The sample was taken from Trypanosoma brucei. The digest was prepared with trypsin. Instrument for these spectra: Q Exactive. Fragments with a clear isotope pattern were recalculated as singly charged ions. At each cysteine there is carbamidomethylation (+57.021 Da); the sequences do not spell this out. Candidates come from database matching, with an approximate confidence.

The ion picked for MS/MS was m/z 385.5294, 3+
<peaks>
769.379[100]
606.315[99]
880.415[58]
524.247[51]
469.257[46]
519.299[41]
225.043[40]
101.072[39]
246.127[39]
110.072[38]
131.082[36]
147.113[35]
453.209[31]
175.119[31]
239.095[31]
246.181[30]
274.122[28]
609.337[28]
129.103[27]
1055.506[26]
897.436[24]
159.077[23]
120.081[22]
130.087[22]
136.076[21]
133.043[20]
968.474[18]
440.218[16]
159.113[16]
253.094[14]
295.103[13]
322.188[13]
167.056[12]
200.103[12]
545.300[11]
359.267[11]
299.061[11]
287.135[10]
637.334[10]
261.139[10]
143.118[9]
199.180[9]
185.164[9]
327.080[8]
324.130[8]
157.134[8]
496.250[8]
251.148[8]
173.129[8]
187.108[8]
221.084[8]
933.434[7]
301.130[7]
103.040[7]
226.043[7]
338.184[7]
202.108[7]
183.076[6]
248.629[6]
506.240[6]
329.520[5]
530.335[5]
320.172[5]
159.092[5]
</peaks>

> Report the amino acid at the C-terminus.
Arginine, R.

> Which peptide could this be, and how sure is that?
1) VSAQYHFFR, very high, 99%

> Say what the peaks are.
{"101.072": "Q immonium", "110.072": "H immonium", "120.081": "F immonium", "136.076": "Y immonium", "159.113": "a2+", "175.119": "y1+", "187.108": "b2+", "287.135": "int(SAQ)", "322.188": "y2+", "469.257": "y3+", "606.315": "y4+", "769.379": "y5+", "880.415": "y6-NH3+", "897.436": "y6+", "968.474": "y7+", "1055.506": "y8+"}

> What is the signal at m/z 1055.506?
At m/z 1055.506: y8+, corresponding to the last 8 residues (SAQYHFFR), charge 1+.

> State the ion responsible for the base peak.
That's y5+ at m/z 769.379, in other words the last 5 residues (YHFFR), charge 1+.